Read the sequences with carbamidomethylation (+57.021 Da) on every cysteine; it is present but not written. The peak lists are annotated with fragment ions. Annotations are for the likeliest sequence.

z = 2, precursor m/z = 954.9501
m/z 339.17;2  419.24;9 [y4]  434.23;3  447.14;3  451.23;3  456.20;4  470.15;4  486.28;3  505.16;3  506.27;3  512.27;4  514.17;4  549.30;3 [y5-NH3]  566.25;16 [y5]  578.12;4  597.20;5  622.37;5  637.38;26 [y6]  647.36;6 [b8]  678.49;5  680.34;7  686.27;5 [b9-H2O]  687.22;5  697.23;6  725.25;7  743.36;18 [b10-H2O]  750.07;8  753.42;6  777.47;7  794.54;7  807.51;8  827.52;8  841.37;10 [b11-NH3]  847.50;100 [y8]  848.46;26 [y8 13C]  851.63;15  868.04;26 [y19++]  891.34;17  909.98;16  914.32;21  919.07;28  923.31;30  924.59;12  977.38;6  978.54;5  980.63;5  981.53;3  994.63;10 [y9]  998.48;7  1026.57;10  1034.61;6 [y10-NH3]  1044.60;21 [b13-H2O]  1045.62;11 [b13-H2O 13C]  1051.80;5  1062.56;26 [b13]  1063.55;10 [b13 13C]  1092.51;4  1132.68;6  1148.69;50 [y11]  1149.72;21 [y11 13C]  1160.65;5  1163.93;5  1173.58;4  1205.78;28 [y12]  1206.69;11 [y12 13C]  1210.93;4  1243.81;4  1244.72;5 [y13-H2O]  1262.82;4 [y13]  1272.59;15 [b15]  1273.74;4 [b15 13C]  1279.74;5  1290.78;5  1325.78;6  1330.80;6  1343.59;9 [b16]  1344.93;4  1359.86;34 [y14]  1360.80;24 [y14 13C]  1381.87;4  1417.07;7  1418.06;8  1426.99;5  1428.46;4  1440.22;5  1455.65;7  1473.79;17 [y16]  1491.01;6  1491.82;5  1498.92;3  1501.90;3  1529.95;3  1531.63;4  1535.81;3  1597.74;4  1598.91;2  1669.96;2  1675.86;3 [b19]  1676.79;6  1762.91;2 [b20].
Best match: SSGGM(+15.99)GGPGGPGFPLAFGQSK
Est. probability: 0.99
Mods: oxidation on M5
Error: +1.1 ppm
Backbone bonds with an ion: 13 of 20
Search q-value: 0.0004
Neutral mass: 1907.886 Da
Residues whose order the peaks leave open: G3-M5, P11-G12, P14-L15, G18-Q19

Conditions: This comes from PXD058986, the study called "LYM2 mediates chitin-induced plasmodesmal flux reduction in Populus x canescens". The sample was prepared from Populus tremula x Populus alba. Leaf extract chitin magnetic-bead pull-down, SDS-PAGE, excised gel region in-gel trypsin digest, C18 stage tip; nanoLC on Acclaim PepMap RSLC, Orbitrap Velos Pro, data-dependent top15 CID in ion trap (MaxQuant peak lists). Enzyme used for proteolysis: trypsin. The instrument in this experiment was LTQ Orbitrap Velos. The fragment scans are low resolution (about ±0.5 m/z).